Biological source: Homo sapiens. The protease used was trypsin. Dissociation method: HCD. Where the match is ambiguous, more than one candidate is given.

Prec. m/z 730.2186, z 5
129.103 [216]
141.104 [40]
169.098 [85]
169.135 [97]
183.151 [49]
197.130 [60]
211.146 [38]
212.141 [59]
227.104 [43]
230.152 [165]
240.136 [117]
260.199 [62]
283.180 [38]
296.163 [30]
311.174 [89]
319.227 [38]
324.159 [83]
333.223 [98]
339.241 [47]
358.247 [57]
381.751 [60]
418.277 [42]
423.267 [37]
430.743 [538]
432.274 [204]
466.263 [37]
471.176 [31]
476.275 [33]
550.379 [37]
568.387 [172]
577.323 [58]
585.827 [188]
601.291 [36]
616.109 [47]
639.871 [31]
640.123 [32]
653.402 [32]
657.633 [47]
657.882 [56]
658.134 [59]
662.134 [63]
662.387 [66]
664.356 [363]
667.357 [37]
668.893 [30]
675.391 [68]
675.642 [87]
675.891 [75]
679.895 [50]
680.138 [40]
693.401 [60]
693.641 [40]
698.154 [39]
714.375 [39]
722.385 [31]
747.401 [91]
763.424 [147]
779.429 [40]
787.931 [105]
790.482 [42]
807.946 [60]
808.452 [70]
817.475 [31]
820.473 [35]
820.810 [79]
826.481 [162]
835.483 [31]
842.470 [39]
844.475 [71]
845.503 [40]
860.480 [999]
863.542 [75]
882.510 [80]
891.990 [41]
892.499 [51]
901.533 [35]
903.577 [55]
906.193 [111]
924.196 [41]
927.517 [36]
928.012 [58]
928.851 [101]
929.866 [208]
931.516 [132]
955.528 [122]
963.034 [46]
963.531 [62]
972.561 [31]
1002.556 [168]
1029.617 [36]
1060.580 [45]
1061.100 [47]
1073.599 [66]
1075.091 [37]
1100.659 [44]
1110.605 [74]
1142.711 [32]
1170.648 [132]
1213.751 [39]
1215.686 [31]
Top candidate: TKKPLPPTPEEDQILKKPLPPEPAAAPVSTSELK
Est. probability: 99%
Mods: none
Molecular formula: C166H276N40O51
Intensity explained: 71%
Bonds covered: 20 of 33
Source protein: Tyrosine-protein kinase BTK (BTK, Q06187)
Protein positions: 184-217
Order not fixed by the main ion series: T1-K2, P4-L5, P9-D12, Q13-I14, K16-L19, P20-E22, S31-E32, L33-K34
Assignments:
y1-H2O: 129.103
int(PA-CO): 141.104
int(PA): 169.098
int(PV-CO): 169.135
int(PL-CO): 183.151
int(PV): 197.130
int(PL): 211.146
b2-H2O: 212.141
int(PE): 227.104
b2: 230.152
int(PAA): 240.136
y2: 260.199
int(PPT): 296.163
int(PAAA): 311.174
int(PPE): 324.159
b6 2+: 333.223
int(KPL): 339.241
b3: 358.247
b7 2+: 381.751
b8-H2O 2+: 423.267
y8 2+: 430.743
b8 2+: 432.274
y9 2+: 466.263
int(PEED): 471.176
y4: 476.275
b5-H2O: 550.379
b5: 568.387
y5: 577.323
y12 2+: 585.827
int(PVSTSE): 601.291
y6: 664.356
b12 2+: 667.357
b13-H2O 2+: 722.385
y15 2+: 747.401
y7: 763.424
b14 2+: 787.931
b22 3+: 826.481
y8-H2O: 842.470
b15 2+: 844.475
y8: 860.480
b8: 863.542
b24 3+: 882.510
b25 3+: 906.193
y26 3+: 928.851
b26 3+: 929.866
y9: 931.516
y10: 1002.556
y11: 1073.599
y12: 1170.648